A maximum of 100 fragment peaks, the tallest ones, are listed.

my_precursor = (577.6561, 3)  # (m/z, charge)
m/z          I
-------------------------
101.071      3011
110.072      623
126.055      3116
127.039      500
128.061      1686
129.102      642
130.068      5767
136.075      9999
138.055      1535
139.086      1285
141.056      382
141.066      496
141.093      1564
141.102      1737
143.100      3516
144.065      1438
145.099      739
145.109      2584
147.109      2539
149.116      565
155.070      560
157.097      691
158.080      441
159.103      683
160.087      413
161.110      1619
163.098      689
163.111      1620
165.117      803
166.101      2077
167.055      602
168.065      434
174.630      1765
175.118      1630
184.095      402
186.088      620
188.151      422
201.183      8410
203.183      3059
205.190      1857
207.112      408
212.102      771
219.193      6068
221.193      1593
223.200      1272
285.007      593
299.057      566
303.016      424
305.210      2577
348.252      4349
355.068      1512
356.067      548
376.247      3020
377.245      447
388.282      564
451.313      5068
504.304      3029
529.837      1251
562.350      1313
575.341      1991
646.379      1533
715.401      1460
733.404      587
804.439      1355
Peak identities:
451.31 y1 +K(+304.21)
376.25 b1 +(+304.21)-A
504.30 b2 +Q
575.34 b3 +A
646.38 b4 +A
733.40 b5 +S
804.44 b6 +A
562.35 y2-NH3
715.40 b5-H2O
348.25 a1
101.07 Imm-Q
136.08 Imm-Y
305.21 tag ion
Assignment: (+304.21)-AQAASAYGQQK(+304.21) [very high]
Modifications: an iTRAQ 8-plex tag on the N-terminus and an iTRAQ 8-plex tag on K11 | Precursor error: -6.2 ppm | Intensity explained: 34% | Protein match: Hsc70-interacting protein 2 (HIP-R, Q86DS1) | Observed mass: 1729.946 Da | Residues whose order the peaks leave open: Y7-Q10

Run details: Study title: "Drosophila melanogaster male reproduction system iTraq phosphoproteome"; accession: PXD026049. The biological source of the sample is Drosophila melanogaster. Recorded for this sample: material: male reproductive system (testis, accessory gland, ejaculatory duct, ejaculatory bulb); extract: TiO2 phosphopeptide enrichment; mixed conditions: Wolbachia wMel-infected and uninfected males, 3 replicates each. Proteolysis was carried out with trypsin. Acquisition: HCD on Q Exactive HF.